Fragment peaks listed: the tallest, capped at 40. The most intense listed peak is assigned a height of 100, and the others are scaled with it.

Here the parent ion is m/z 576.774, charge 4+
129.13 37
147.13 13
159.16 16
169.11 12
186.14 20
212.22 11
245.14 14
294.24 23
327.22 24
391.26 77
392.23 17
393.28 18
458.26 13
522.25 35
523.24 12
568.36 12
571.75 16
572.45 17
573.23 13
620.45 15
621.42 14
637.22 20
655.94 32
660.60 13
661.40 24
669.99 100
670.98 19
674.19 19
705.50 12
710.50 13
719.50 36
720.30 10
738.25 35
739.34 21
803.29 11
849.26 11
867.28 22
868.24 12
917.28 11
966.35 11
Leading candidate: ANTKDEEEKPPVVETDMPM(+15.99)K (98%)
Mods: oxidation on M19; Formula: C96H158N24O37S2; Calculated monoisotopic mass: 2303.0661 Da; Bond coverage: 12 of 19; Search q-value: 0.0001; From protein: Integrator complex subunit 4 (IntS4, Q9W3E1); Residues: 815-834
Annotation: y1-H2O at 129.13 | y1 at 147.13 | b2-NH3 at 169.11 | b2 at 186.14 | y2 at 294.24 | y3 at 391.26 | y3 13C at 392.23 | y4 at 522.25 | y4 13C at 523.24 | b10++ at 571.75 | b11++ at 620.45 | y5 at 637.22 | b12++ at 669.99 | b13-H2O++ at 710.50 | b13++ at 719.50 | y6 at 738.25 | y6 13C at 739.34 | y7-H2O at 849.26 | y7 at 867.28 | y7 13C at 868.24 | b8 at 917.28 | y8 at 966.35

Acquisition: Species in the dataset: Drosophila melanogaster and Homo sapiens. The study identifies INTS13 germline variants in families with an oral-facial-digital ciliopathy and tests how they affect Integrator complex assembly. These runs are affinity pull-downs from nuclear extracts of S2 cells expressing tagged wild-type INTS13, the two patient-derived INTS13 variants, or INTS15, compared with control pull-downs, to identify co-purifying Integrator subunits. Experimental condition: strain: S2. The proteins underwent trypsin digestion. The spectra were recorded on Orbitrap Fusion. The fragment scans are low resolution (about ±0.5 m/z).